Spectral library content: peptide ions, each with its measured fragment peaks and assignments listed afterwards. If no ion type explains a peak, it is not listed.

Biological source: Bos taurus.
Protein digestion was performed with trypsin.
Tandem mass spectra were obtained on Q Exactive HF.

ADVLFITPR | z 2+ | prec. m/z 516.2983
72.0812  99% (imm V) / 74.0604  7% (imm T) / 86.0968  100% (imm L/I) / 120.0809  42% (imm F) / 159.0768  6% (a2) / 175.1188  13% (y1) / 185.1645  7% (int(VL-28)) / 187.0708  11% (b2) /
213.1583  5% (int(VL)) / 233.1640  10% (int(LF-28)) / 255.1441  8% (y2-17) / 258.1430  6% (a3) / 261.1582  6% (int(LF)) / 272.1712  10% (y2) / 286.1390  34% (b3) / 373.2197  15% (y3) /
399.2225  6% (b4) / 468.2878  4% (y4-18) / 486.3033  28% (y4) / 633.3702  54% (y5) / 746.4514  28% (y6)
Assignment confidence: almost certain

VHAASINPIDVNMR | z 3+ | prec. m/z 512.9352
110.0717  18% (imm H) / 175.1184  77% (y1) / 237.1334  28% (b2) / 422.7199  21% (y7(2+)) / 448.2296  20% (b5-18) / 466.2392  17% (b5) / 519.2690  24% (y4) / 561.3111  20% (b6-18) /
579.3204  18% (b6) / 634.2955  100% (y5) / 693.3635  58% (b7) / 747.3746  22% (y6) / 844.4293  29% (y7)
Assignment confidence: almost certain

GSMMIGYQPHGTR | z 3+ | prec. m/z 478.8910
101.0713  24% (imm Q) / 104.0531  90% (imm M) / 110.0712  22% (imm H) / 136.0755  69% (imm Y) / 175.1191  25% (y1) / 258.0896  36% (b3-18) / 276.1005  16% (b3) / 284.1525  9% (y5(2+)) /
333.1847  10% (y3) / 339.6710  18% (y6-17(2+)) / 458.2245  31% (y8(2+)) / 514.7671  19% (y9(2+)) / 567.2988  100% (y5) / 678.3215  11% (y6-17) / 695.3592  9% (y6) / 915.4377  27% (y8)
Assignment confidence: almost certain